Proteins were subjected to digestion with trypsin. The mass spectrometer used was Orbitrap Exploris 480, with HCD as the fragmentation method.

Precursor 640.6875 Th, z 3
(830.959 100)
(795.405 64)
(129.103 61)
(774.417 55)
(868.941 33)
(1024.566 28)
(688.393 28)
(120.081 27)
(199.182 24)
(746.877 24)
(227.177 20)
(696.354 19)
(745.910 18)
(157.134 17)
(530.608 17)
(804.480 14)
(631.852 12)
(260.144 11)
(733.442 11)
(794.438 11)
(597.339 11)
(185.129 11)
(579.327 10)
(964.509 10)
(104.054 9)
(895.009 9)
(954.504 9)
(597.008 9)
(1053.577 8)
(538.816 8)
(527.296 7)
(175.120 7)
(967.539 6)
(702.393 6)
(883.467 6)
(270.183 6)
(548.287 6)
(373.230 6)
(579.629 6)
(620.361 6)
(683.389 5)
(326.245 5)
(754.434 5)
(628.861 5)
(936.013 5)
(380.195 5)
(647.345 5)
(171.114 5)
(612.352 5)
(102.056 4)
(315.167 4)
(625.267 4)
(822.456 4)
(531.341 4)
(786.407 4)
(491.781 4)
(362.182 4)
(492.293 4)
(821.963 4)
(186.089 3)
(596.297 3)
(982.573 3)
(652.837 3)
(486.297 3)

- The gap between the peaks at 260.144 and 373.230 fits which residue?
  The interval measures 113.086 and matches leucine or isoleucine (L/I), residue mass 113.084.

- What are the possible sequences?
  MKLGDLGEFGIIDRLSR (prob. 99%)

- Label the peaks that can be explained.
  imm E: 102.06
imm M: 104.05
imm F: 120.08
y1: 175.12
b2: 260.14
b3: 373.23
y4: 531.34
y9 2+: 538.82
y16 3+: 597.01
y16 3+ 13C: 597.34
y11 2+: 631.85
y12 2+: 688.39
y13 2+: 745.91
y14 2+: 774.42
y15-H2O 2+: 821.96
y15 2+: 830.96
y16 2+: 895.01
Probable co-eluting peptide: SGIGYALQVAFR/2 at m/z 641.36, with b4 315.17, y4 492.29, y5 620.36, y6 733.44, y7 804.48, y8 967.54, y9 1024.57